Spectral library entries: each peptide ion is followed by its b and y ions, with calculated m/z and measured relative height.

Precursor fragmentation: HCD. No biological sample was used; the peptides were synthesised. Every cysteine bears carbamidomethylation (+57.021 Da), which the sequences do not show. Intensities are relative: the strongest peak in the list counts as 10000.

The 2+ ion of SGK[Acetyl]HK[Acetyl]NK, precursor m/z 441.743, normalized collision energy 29
568.320;10000 [y4]
398.227;6899 [y6++]
315.166;5801 [b3]
431.261;5498 [y3]
369.716;5400 [y5++]
622.331;3899 [b5]
147.113;3401 [y1]
736.374;3401 [b6]
261.156;3201 [y2]
452.225;2400 [b4]
145.061;1700 [b2]
738.426;1400 [y5]
284.664;1100 [y4++]
795.447;900 [y6]
311.669;300 [b5++]
368.690;300 [b6++]

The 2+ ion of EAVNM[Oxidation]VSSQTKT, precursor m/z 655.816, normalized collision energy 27
651.331;10000 [y6]
1011.478;8999 [y9]
750.399;6299 [y7]
201.087;4800 [b2]
897.435;3799 [y8]
506.242;3401 [y9++]
349.208;3201 [y3]
564.299;3101 [y5]
248.160;2800 [y2]
555.777;2800 [y10++]
1110.546;2200 [y10]
561.234;1500 [b5]
300.155;1400 [b3]
477.267;1200 [y4]
660.302;1000 [b6]
1063.472;1000 [b10]
414.198;600 [b4]
962.425;600 [b9]
449.221;500 [y8++]
747.334;500 [b7]
120.066;400 [y1]
591.295;400 [y11++]
834.366;200 [b8]

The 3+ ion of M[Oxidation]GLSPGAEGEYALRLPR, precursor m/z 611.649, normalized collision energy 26
714.883;10000 [y13++]
758.399;9199 [y14++]
318.148;2100 [b3]
205.064;1100 [b2]
814.941;1100 [y15++]
843.452;1100 [y16++]
405.180;900 [b4]
666.357;800 [y12++]
537.806;300 [y9++]
602.328;300 [y10++]
637.846;200 [y11++]

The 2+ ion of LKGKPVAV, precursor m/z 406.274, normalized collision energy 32
385.245;10000 [y4]
570.361;9502 [y6]
698.456;5698 [y7]
349.732;3899 [y7++]
189.123;3701 [y2]
118.086;3401 [y1]
242.186;1700 [b2]
694.461;1300 [b7]
623.424;1200 [b6]
427.303;1100 [b4]
347.734;500 [b7++]
513.340;500 [y5]
312.216;400 [b6++]
524.355;400 [b5]
214.155;200 [b4++]
288.192;200 [y3]
299.208;200 [b3]

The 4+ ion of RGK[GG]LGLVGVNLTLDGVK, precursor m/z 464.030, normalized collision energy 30
531.314;10000 [y5]
632.361;9102 [y6]
418.230;5298 [y4]
303.203;4099 [y3]
448.277;2900 [b8++]
497.811;2700 [b9++]
739.457;2400 [b6]
147.113;2300 [y1]
554.833;2300 [b10++]
838.526;1801 [b7]
895.547;1801 [b8]
745.445;1500 [y7]
611.375;1400 [b11++]
419.767;1300 [b7++]
626.373;1300 [b5]
569.352;1200 [b4]
370.232;1100 [b6++]
859.488;1000 [y8]
456.268;800 [b3]
994.616;700 [b9]
266.160;600 [y5++]
316.684;600 [y6++]
285.180;500 [b4++]
246.181;400 [y2]
228.638;300 [b3++]
313.690;300 [b5++]
430.248;300 [y8++]
1015.578;300 [y10]
1108.659;300 [b10]
547.330;200 [y15+++]
557.827;100 [y11++]

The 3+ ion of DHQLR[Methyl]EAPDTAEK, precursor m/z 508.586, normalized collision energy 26
636.333;10000 [y11++]
253.093;4299 [b2]
432.720;3000 [b7++]
538.760;2600 [b9++]
572.304;2600 [y10++]
689.323;2200 [b12++]
448.240;2000 [y4]
589.283;2000 [b10++]
660.320;1899 [y6]
624.802;1700 [b11++]
147.113;1600 [y1]
397.201;900 [b6++]
864.432;900 [b7]
381.152;800 [b3]
330.664;600 [y6++]
332.680;600 [b5++]
515.762;600 [y9++]
276.155;500 [y2]
481.246;500 [b8++]
731.357;400 [y7]
347.193;100 [y3]

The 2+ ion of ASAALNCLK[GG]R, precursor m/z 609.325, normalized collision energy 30
804.414;10000 [y5]
917.499;6099 [y6]
690.372;3201 [y4]
301.151;3000 [b4]
988.536;3000 [y7]
230.114;2300 [b3]
175.119;1500 [y1]
459.253;1200 [y6++]
1059.573;1200 [y8]
417.257;1100 [y2]
494.771;1000 [y7++]
159.076;900 [b2]
530.341;800 [y3]
414.235;600 [b5]
573.806;600 [y9++]
402.711;500 [y5++]
1043.530;300 [b9]
688.308;100 [b7]
1146.605;100 [y9]

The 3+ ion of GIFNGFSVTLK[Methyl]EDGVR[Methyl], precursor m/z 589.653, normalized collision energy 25
798.923;10000 [y14++]
725.388;6001 [y13++]
668.367;5200 [y12++]
566.322;2100 [y10++]
639.856;1300 [y11++]
171.113;1200 [b2]
589.832;900 [b11++]
345.224;500 [y3]
789.912;500 [b15++]
318.181;400 [b3]
522.806;400 [y9++]
473.272;300 [y8++]

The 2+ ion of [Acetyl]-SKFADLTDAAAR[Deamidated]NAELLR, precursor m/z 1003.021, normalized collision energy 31
1301.681;10000 [y12]
591.277;9702 [b5]
715.410;7998 [y6]
1085.606;6699 [y10]
943.532;6299 [y8]
476.250;6201 [b4]
1014.569;6099 [y9]
1200.633;6001 [y11]
405.213;5498 [b3]
175.119;4399 [y1]
704.361;4299 [b6]
920.436;4299 [b8]
1414.765;4199 [y13]
401.287;3999 [y3]
258.145;3000 [b2]
1529.792;2900 [y14]
872.495;2500 [y7]
805.409;2400 [b7]
601.367;2300 [y5]
1600.829;2300 [y15]
288.203;1100 [y2]
1062.510;1100 [b10]
530.330;800 [y4]

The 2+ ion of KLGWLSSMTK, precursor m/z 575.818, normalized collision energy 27
909.450;10000 [y8]
147.113;8063 [y1]
248.160;5807 [y2]
242.186;5161 [b2]
553.265;4193 [y5]
666.349;4193 [y6]
1022.534;4193 [y9]
903.476;1612 [b8]
485.287;1290 [b4]
299.208;968 [b3]
466.233;968 [y4]
598.371;968 [b5]
852.428;968 [y7]
1004.523;968 [b9]
772.435;645 [b7]